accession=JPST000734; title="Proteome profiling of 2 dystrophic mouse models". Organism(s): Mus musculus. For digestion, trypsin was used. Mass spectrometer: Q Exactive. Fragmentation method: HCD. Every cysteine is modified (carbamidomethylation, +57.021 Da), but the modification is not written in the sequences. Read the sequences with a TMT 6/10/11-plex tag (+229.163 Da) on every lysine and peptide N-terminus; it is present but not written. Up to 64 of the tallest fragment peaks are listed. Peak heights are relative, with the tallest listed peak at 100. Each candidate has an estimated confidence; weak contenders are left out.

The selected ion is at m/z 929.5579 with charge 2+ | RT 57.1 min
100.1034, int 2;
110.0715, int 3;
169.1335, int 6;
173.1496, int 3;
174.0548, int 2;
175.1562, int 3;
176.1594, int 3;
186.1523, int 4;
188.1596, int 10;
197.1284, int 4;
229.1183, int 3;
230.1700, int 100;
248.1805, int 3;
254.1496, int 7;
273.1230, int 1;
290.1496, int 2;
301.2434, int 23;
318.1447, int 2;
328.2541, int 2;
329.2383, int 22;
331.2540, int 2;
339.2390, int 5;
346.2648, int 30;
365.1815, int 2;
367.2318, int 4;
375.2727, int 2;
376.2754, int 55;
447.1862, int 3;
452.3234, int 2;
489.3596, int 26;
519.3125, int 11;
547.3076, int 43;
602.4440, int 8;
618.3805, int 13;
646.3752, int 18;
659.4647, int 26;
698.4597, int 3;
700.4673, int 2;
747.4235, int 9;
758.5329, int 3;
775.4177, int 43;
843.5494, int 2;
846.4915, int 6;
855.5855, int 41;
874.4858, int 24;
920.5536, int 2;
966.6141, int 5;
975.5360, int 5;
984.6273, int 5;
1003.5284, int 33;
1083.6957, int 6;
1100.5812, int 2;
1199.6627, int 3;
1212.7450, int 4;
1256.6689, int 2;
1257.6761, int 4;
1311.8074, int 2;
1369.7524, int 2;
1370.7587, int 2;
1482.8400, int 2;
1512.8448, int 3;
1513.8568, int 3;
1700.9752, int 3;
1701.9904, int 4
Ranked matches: {"VW(+31.99)VEVEPVGLLK": 0.90}
Mods: dioxidation on W2 | Chemical formula: C82[13C]8H146N16[15N]2O23 | Theoretical neutral mass: 1857.1017 Da | Bonds covered: 11 of 11 | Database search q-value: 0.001
Peak labels: 169.1335 is int(PV-CO), 197.1284 is int(PV), 229.1183 is int(VE), 230.1700 is intact tag, 254.1496 is int(PVG), 290.1496 is int(W(+31.99)V-CO), 301.2434 is a1+, 318.1447 is int(W(+31.99)V), 329.2383 is b1+, 367.2318 is int(PVGL), 376.2754 is y1+, 447.1862 is int(W(+31.99)VE), 489.3596 is y2+, 519.3125 is a2+, 547.3076 is b2+, 602.4440 is y3+, 618.3805 is a3+, 646.3752 is b3+, 659.4647 is y4+, 747.4235 is a4+, 758.5329 is y5+, 775.4177 is b4+, 846.4915 is a5+, 855.5855 is y6+, 874.4858 is b5+, 920.5536 is prec-H2O++, 966.6141 is y7-H2O+, 975.5360 is a6+, 984.6273 is y7+, 1003.5284 is b6+, 1083.6957 is y8+, 1100.5812 is b7+, 1212.7450 is y9+, 1256.6689 is b9+, 1311.8074 is y10+, 1369.7524 is b10+, 1370.7587 is b10+ isotope, 1482.8400 is b11+, 1512.8448 is y11-NH3+, 1513.8568 is y11-NH3+ isotope